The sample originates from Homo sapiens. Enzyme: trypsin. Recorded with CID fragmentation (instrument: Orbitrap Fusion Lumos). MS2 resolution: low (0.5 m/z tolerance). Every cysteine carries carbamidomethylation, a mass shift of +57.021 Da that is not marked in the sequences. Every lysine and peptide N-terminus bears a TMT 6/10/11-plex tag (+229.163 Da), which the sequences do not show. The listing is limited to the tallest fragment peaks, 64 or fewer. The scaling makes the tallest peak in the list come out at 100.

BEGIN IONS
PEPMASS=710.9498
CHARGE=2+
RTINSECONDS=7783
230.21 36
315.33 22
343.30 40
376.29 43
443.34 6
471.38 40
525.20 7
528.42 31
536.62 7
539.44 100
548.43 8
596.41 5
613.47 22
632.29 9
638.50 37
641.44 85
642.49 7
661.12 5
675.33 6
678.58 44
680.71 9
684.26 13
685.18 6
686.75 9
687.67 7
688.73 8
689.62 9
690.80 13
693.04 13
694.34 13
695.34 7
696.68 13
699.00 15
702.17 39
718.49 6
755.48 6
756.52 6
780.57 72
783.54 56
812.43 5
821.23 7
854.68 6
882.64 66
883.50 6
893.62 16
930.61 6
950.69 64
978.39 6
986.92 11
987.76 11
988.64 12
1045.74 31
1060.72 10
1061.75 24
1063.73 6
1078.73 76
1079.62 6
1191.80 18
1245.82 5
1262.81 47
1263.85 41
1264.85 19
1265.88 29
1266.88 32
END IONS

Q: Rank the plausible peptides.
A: {"IQGLAAVYK": 0.99}

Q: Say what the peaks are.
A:
* 315.33 = a1
* 343.30 = b1
* 376.29 = y1
* 443.34 = a2
* 471.38 = b2
* 528.42 = b3
* 539.44 = y2
* 613.47 = a4
* 638.50 = y3
* 641.44 = b4
* 642.49 = b4 iso1
* 702.17 = p-H2O²⁺
* 755.48 = a6
* 780.57 = y5
* 783.54 = b6
* 854.68 = a7
* 882.64 = b7
* 883.50 = b7 iso1
* 893.62 = y6
* 950.69 = y7
* 1045.74 = b8
* 1060.72 = y8-H2O
* 1061.75 = y8-NH3
* 1078.73 = y8
* 1079.62 = y8 iso1

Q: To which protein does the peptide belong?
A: Kelch repeat and BTB domain-containing protein 8 (KBTBD8, Q8NFY9), residues 472 to 480.

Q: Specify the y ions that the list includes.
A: y1, y2, y3, y5, y6, y7 and y8.

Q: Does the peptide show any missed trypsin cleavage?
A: It has none.

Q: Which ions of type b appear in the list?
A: b1, b2, b3, b4, b6, b7 and b8.